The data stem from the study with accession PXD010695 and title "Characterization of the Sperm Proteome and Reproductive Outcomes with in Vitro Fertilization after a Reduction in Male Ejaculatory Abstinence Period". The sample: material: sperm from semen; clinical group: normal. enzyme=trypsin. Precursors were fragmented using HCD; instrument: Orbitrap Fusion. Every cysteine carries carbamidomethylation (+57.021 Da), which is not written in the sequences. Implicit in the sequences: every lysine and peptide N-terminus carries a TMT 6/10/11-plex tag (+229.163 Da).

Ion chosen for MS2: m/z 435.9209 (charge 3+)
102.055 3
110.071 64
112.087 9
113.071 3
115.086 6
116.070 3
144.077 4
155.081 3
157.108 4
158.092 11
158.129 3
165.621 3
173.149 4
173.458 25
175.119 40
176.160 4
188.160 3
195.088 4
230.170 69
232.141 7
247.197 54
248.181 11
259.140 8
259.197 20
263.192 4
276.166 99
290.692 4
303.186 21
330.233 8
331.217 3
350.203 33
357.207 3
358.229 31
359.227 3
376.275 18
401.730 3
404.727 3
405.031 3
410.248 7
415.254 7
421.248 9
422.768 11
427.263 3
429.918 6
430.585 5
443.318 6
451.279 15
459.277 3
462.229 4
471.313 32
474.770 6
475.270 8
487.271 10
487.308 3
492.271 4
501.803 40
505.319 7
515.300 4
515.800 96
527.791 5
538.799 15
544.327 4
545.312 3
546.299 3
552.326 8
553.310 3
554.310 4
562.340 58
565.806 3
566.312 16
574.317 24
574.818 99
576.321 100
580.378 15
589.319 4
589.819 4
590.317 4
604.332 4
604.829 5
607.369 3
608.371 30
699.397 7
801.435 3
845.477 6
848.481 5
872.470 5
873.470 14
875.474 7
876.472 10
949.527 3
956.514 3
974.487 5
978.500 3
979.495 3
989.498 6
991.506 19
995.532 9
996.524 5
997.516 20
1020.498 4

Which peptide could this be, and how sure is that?
QEKGETR 98%

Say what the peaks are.
276.17	y2
515.80	b5++
230.17	tag ion
175.12	y1
358.23	b1
451.28	b4++
422.77	b3++
158.09	y1-NH3
487.27	b2
112.09	immonium R-NH3
330.23	a1
259.14	y2-NH3
410.25	y5++
474.77	y6++
429.92	parent-H2O+++
157.11	y1-H2O
544.33	internal-EKG
462.23	y4
102.06	immonium E
459.28	a2

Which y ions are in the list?
y1, y2, y4, y5 and y6.

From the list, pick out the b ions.
b1, b2, b3, b4 and b5.

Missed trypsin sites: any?
It contains 1, located after K3.